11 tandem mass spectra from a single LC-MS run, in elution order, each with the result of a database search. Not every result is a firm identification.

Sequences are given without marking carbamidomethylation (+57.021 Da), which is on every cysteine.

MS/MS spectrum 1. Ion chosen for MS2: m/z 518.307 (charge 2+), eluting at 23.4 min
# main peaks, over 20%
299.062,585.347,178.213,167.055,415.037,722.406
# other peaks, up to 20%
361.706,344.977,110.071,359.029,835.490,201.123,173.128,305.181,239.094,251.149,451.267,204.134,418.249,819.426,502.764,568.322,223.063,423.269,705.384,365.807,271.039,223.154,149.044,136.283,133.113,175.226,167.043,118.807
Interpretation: TVIHPK[GG]AR - probable, 90%
Theoretical neutral mass: 1034.5985 Da | Observed mass: 1034.599 Da
Identified fragments: 585.347 [y4], 722.406 [y5], 361.706 [y5^2+], 110.071 [imm(H)], 835.490 [y6], 201.123 [b2], 173.128 [a2], 451.267 [b4], 418.249 [y6^2+], 568.322 [y4-NH3], 423.269 [a4], 705.384 [y5-NH3]

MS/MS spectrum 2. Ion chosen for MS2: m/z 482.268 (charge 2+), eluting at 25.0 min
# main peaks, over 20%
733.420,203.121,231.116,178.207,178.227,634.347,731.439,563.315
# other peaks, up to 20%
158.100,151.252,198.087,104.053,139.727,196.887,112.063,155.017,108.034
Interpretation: MVVASSK[GG]K - uncertain, 55%; else MVVASSKK[GG] - outside chance, 30%
The doubt is over which residue is modified.
Observed mass: 962.521 Da
Identified fragments for the leading candidate: 733.420 [y6], 203.121 [a2], 231.116 [b2], 634.347 [y5], 563.315 [y4], 104.053 [imm(M)]

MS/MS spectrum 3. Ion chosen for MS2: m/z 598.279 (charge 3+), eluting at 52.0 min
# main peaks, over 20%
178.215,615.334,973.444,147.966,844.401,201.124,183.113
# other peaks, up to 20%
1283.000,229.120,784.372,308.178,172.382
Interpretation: LDADK[GG]YENDPELEK - probable, 90%
Theoretical neutral mass: 1791.8163 Da | Observed mass: 1791.815 Da
Identified fragments: 615.334 [y5], 973.444 [y8], 844.401 [y7], 201.124 [a2], 229.120 [b2]

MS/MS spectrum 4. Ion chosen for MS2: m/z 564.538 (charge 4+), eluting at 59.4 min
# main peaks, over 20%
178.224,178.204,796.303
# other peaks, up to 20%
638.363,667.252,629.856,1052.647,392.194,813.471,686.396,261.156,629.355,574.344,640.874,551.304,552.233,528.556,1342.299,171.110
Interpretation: QITK[GG]QVVHLNLAEDCMNK - probable, 90%
Theoretical neutral mass: 2254.1198 Da | Observed mass: 2254.123 Da
Identified fragments: 796.303 [y6], 638.363 [b10^2+], 667.252 [y5], 629.856 [b10-NH3^2+], 392.194 [y3], 686.396 [b11-NH3^2+], 261.156 [y2], 629.355 [b10-H2O^2+], 552.233 [y4]

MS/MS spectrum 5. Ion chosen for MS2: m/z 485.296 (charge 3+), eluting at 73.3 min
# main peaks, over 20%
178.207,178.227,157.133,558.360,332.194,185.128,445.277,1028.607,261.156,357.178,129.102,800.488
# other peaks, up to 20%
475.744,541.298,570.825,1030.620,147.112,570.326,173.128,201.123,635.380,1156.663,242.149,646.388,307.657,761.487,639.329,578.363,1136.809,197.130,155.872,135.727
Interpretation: LAIQDLK[GG]LLANK - secure, 99%
Theoretical neutral mass: 1452.8664 Da | Observed mass: 1452.866 Da
Identified fragments: 157.133 [a2], 558.360 [y5], 332.194 [y3], 185.128 [b2], 445.277 [y4], 1028.607 [y8], 261.156 [y2], 357.178 [internal IQD], 129.102 [y1-H2O], 541.298 [b5], 570.825 [y9-NH3^2+ iso1], 147.112 [y1], 570.326 [y9-NH3^2+], 635.380 [y10^2+], 1156.663 [y9], 242.149 [internal IQ]

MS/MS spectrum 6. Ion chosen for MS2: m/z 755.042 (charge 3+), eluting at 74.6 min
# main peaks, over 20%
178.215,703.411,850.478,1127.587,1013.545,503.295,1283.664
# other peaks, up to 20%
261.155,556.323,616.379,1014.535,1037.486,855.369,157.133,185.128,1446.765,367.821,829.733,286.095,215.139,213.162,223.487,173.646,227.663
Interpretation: IAQDLEM[Oxidation]YGVNYFSIK[GG]NK - secure, 99%
Theoretical neutral mass: 2262.0991 Da | Observed mass: 2262.104 Da
Identified fragments: 703.411 [y5], 850.478 [y6], 1127.587 [y8], 1013.545 [y7], 503.295 [y3], 1283.664 [y10], 261.155 [y2], 616.379 [y4], 157.133 [a2], 185.128 [b2]

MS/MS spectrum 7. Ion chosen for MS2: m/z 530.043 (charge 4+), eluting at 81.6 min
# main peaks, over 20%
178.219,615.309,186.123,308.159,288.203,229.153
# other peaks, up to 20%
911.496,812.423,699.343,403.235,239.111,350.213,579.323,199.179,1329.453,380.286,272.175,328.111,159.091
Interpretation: NVEVLHLGK[GG]VWIPDDLR - uncertain, 60%
Observed mass: 2116.143 Da
Identified fragments: 615.309 [y5], 186.123 [a2], 308.159 [y5^2+], 288.203 [y2], 403.235 [y3], 159.091 [imm(W)]

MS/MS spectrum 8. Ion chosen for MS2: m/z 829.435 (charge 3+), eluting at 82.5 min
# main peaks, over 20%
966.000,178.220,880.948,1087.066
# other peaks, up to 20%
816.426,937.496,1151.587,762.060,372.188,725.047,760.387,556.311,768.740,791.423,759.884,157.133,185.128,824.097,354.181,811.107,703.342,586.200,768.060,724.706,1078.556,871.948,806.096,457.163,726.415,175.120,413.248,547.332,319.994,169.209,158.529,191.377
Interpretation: ALEK[GG]GIEILTDMSRPVELSDR - probable, 90%
Theoretical neutral mass: 2485.2846 Da | Observed mass: 2485.283 Da
Identified fragments: 966.000 [y17^2+], 880.948 [y15^2+], 1087.066 [y18^2+], 816.426 [y14^2+], 937.496 [y16^2+], 1151.587 [y19^2+], 372.188 [internal EK[GG]], 725.047 [y18^3+], 760.387 [y13^2+ iso1], 556.311 [b4], 759.884 [y13^2+], 157.133 [a2], 185.128 [b2], 354.181 [internal EK[GG]-H2O], 703.342 [y12^2+], 768.060 [y19^3+], 1078.556 [y18-NH3^2+], 871.948 [y15-H2O^2+], 726.415 [b6], 175.120 [y1], 413.248 [internal K[GG]GI]

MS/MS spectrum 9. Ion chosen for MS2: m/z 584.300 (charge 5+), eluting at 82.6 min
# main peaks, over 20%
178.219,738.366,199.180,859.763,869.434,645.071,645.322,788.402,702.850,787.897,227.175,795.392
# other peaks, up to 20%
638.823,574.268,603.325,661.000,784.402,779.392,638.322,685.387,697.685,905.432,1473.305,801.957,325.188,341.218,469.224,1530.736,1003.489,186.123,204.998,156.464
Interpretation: ILNPEEIEK[GG]YVAEIEKEKEENEK - probable, 90%
Theoretical neutral mass: 2916.4604 Da | Observed mass: 2916.464 Da
Identified fragments: 738.366 [y12^2+], 199.180 [a2], 859.763 [y20^3+], 869.434 [y14^2+], 788.402 [y13^2+ iso1], 702.850 [y11^2+], 787.897 [y13^2+], 227.175 [b2], 638.823 [y10^2+ iso1], 784.402 [y18^3+], 779.392 [y13-NH3^2+], 638.322 [y10^2+], 905.432 [y7], 325.188 [internal LNP], 341.218 [b3]

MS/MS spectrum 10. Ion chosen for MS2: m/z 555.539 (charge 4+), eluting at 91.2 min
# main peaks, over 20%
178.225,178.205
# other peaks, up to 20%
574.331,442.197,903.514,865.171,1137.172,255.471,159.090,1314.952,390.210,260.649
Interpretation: M[Oxidation]DKVGDALEEVLSK[GG]ALSQR - uncertain, 45%; else M[Oxidation]DK[GG]VGDALEEVLSKALSQR - outside chance, 15%
The doubt is over which residue is modified.
Observed mass: 2218.127 Da
Identified fragments for the leading candidate: 574.331 [y5], 903.514 [y7], 390.210 [y3]

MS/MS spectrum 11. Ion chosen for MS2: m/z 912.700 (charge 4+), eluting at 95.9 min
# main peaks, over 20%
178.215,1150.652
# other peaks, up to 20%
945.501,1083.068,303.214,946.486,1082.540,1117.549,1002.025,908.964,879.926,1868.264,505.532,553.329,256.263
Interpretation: SVAHEDIK[GG]YEQACILYNLGALHSMLGAMDKR - uncertain, 60%
Observed mass: 3646.771 Da
Identified fragments: 945.501 [y17^2+], 303.214 [y2], 1117.549 [y20^2+], 1002.025 [y18^2+], 879.926 [b14^2+]

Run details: The sample is from Homo sapiens. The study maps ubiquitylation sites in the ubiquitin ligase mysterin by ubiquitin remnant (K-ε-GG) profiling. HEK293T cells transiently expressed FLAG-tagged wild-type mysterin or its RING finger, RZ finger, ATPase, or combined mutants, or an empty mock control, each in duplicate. Sample conditions: strain: HEK293T; material: cells; genotype: mysterin wild type overexpression; extract: K-ε-GG ubiquitin remnant peptide enrichment. Enzyme: trypsin. Instrument = Orbitrap Fusion Lumos; fragmentation = HCD.